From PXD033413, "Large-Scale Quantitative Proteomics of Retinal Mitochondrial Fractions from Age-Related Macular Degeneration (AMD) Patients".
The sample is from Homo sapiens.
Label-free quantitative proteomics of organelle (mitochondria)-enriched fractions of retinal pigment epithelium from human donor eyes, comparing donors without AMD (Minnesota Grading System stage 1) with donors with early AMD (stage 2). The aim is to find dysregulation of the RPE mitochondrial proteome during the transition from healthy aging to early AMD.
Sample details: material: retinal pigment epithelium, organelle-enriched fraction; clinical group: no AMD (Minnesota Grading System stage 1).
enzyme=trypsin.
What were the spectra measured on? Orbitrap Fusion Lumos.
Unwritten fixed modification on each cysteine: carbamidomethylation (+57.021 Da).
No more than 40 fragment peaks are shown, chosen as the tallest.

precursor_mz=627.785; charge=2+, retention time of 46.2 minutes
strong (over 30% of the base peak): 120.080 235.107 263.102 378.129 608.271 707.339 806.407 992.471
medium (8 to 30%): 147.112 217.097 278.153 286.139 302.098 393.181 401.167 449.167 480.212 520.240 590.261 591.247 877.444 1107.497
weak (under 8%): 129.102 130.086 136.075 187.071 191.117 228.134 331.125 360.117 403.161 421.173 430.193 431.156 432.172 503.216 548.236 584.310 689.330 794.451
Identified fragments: 147.112 y1, 278.153 y2, 393.181 y3, 480.212 y4, 608.271 y5, 707.339 y6, 806.407 y7, 877.444 y8, 992.471 y9, 1107.497 y10, 263.102 b2, 378.129 b3, 449.167 b4, 548.236 b5, 129.102 y1-18, 130.086 y1-17, 590.261 y5-18, 591.247 y5-17, 689.330 y6-18, 360.117 b3-18, 431.156 b4-18, 235.107 a2, 421.173 a4, 520.240 a5, 187.071 int(DA), 228.134 int(VQ), 286.139 int(DAV), 302.098 int(DDA), 331.125 int(QSD), 401.167 int(DDAV), 430.193 int(VQSD), 120.080 imm. F
Candidate sequences:
- FDDAVVQSDMK 0.99
Elemental formula: C53H83N13O20S | Calculated mass: 1253.5598 Da | Cleavages seen: 10 of 10 | Protein match: Heat shock cognate 71 kDa protein (HSPA8, P11142) | Organism: Homo sapiens | Neutral mass: 1253.555 Da | Stretches of unproven order: none